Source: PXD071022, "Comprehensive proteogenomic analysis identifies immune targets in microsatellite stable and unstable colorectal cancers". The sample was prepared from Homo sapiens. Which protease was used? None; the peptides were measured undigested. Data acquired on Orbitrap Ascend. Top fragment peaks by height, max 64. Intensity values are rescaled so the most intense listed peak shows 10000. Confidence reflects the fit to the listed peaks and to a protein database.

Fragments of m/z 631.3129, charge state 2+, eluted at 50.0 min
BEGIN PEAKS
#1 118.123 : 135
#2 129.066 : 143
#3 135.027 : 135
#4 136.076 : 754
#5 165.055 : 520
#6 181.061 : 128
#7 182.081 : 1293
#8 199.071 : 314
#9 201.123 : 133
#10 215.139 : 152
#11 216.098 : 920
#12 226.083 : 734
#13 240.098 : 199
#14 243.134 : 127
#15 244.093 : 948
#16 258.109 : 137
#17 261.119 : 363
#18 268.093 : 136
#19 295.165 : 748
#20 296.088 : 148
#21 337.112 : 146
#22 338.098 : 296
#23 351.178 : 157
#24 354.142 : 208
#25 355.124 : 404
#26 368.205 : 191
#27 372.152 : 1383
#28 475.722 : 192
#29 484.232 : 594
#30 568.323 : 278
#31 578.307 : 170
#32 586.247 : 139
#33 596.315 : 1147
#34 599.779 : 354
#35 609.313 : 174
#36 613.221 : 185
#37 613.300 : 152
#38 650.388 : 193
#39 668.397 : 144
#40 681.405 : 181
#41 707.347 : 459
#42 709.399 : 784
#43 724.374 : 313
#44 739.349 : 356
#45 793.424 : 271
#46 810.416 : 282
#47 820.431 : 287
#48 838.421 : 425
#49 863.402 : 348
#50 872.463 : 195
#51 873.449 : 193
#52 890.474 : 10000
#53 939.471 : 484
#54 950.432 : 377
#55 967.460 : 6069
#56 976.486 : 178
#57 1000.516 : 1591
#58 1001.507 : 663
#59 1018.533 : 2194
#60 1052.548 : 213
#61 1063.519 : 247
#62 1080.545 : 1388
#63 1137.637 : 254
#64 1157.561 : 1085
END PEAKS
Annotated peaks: 136.076: immonium Y, 182.081: y(1), 215.139: int EI-28, 216.098: a(2), 226.083: b(2)-18, 240.098: int EQ-18, 243.134: int EI, 244.093: b(2), 258.109: int EQ, 295.165: y(2), 354.142: b(3)-18, 355.124: b(3)-17, 368.205: int PNR, 372.152: b(3), 475.722: b(8)-17^2+, 484.232: b(8)^2+, 596.315: int PNRVE, 709.399: int PNRVEI, 739.349: b(6), 793.424: y(6), 838.421: b(7), 872.463: y(7)-18, 873.449: y(7)-17, 890.474: y(7), 939.471: a(8), 950.432: b(8)-17, 967.460: b(8), 1000.516: y(8)-18, 1001.507: y(8)-17, 1018.533: y(8), 1052.548: a(9), 1063.519: b(9)-17, 1080.545: b(9)
Top candidate: NEQPNRVEIY 99%
PTMs: none | Molecular formula: C54H84N16O19 | Calculated mass: 1260.6099 Da | Precursor error: +1.1 ppm | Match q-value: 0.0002 | Neutral mass: 1260.611 Da | Stretches of unproven order: N1-E2, N5-R6